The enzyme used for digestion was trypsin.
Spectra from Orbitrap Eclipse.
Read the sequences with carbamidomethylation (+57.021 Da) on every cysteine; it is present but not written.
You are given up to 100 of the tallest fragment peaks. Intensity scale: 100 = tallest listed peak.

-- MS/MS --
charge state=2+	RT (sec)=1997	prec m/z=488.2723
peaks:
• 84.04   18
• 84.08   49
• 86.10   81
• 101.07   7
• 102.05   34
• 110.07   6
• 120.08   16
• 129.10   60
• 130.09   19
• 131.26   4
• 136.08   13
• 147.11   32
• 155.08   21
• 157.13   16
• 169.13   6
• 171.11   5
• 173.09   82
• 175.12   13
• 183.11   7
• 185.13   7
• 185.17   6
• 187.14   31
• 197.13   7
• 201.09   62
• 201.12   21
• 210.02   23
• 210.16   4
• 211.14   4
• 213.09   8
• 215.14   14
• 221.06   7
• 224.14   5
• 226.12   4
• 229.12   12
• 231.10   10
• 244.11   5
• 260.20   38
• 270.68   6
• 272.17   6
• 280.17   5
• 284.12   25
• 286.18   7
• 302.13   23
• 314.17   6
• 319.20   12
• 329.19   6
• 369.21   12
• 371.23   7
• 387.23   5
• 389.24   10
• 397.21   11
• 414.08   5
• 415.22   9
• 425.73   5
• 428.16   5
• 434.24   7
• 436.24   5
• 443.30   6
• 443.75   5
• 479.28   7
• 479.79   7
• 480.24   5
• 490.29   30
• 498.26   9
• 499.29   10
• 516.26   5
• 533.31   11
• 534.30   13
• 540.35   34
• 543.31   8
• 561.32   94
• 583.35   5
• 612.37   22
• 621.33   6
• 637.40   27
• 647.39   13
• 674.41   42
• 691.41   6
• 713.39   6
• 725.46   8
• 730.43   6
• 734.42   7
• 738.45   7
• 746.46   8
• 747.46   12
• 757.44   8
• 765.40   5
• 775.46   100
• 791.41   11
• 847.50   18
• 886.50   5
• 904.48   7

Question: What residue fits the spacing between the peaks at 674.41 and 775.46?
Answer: The peaks are 101.05 apart, matching threonine (T) with residue mass 101.05.

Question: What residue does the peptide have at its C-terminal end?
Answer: Lysine (K)

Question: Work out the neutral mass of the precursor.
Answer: Applying (m/z − 1.00728) × 2 yields 974.530 Da.

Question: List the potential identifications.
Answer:
* AETLATELK [99%]

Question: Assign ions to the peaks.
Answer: immonium E-H2O = 84.04 | immonium K-NH3 = 84.08 | immonium L/I = 86.10 | immonium E = 102.05 | y1-H2O = 129.10 | y1-NH3 = 130.09 | y1 = 147.11 | LA-CO internal = 157.13 | a2 = 173.09 | LA internal = 185.13 | TL-CO internal = 187.14 | TL-H2O internal = 197.13 | b2 = 201.09 | ET-H2O internal = 213.09 | TL internal = 215.14 | ET internal = 231.10 | y2 = 260.20 | b3-H2O = 284.12 | TLA internal = 286.18 | b3 = 302.13 | y3-H2O = 371.23 | a4 = 387.23 | y3 = 389.24 | b4-H2O = 397.21 | b4 = 415.22 | y8-H2O++ = 443.75 | y4 = 490.29 | y5-H2O = 543.31 | y5 = 561.32 | y6 = 674.41 | y7-H2O = 757.44 | y7 = 775.46

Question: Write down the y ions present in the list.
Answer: y1, y2, y3, y4, y5, y6 and y7.

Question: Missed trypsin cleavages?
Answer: Count: 0.